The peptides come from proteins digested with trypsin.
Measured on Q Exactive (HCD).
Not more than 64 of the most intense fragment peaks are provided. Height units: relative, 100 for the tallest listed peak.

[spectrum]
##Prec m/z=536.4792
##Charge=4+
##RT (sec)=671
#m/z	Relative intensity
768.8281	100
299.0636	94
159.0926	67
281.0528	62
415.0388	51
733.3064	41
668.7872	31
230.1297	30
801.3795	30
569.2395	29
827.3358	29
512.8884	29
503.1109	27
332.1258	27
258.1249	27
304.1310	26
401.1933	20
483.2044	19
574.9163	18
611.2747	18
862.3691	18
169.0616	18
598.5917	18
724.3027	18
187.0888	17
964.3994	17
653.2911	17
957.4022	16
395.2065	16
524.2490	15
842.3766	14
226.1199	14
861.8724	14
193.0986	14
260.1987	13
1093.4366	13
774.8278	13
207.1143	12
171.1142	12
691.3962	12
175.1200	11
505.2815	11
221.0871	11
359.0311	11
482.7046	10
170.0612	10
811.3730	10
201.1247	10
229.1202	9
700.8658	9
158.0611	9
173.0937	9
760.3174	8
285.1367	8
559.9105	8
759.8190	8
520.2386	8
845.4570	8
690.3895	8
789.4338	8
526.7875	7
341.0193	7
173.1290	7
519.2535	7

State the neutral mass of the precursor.
2141.888 Da, found by subtracting 1.00728 from the m/z and multiplying the difference by 4.

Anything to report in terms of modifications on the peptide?
Yes. To report: propionamide on C12.

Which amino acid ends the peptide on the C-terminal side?
Arginine (R)

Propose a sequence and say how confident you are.
EGYAWAEDKEHC(pam)EEYGR, fairly confident

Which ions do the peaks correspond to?
immonium W (159.0926), b2-H2O (169.0616), y1 (175.1200), internal-AW-CO (230.1297), internal-AW (258.1249), b3-H2O (332.1258), y3 (395.2065), y7^2 (482.7046), y12^3 (512.8884), y4 (524.2490), y13^3 (574.9163), y14^3 (598.5917), y9^2 (611.2747), y5 (653.2911), y10^2 (668.7872), y11-H2O^2 (724.3027), y11^2 (733.3064), y12-H2O^2 (759.8190), y12-NH3^2 (760.3174), y12^2 (768.8281), y6 (827.3358), y13^2 (861.8724), y13^2 isotope (862.3691), y7 (964.3994), y8 (1093.4366)

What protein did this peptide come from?
RNA-splicing ligase RtcB homolog (RTCB, Q9Y3I0), residues 182 to 198.

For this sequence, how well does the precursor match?
The m/z calculates to 536.4760, so the error is +6.0 ppm.

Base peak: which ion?
Identity of m/z 768.8281: y12^2 - the last 12 residues (AEDKEHCEEYGR), charge 2+.